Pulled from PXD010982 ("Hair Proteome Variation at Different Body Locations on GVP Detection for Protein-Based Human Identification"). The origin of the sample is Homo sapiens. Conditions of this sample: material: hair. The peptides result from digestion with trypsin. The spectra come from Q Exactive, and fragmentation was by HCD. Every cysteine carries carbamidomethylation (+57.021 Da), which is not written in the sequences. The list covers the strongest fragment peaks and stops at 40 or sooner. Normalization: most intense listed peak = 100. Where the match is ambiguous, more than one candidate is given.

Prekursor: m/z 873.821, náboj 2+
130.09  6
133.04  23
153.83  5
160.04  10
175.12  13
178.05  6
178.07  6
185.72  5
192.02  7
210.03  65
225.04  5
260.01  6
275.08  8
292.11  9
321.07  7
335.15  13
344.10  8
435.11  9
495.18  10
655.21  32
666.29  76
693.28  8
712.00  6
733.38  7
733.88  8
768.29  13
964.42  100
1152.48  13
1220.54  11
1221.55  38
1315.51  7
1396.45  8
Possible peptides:
1) CGGCCSTPVICCCR (prob. 99%)
Molecular formula: C63H107N23O23S6 | Theoretical neutral mass: 1745.6234 Da | Residues whose order the peaks leave open: C1-G3, S6-T7, P8-V9
Matched peaks: 175.12 y1; 335.15 y2; 495.18 y3; 655.21 y4; 768.29 y5; 964.42 y7; 1152.48 y9; 275.08 b3; 435.11 b4; 133.04 a1; 321.07 internal CC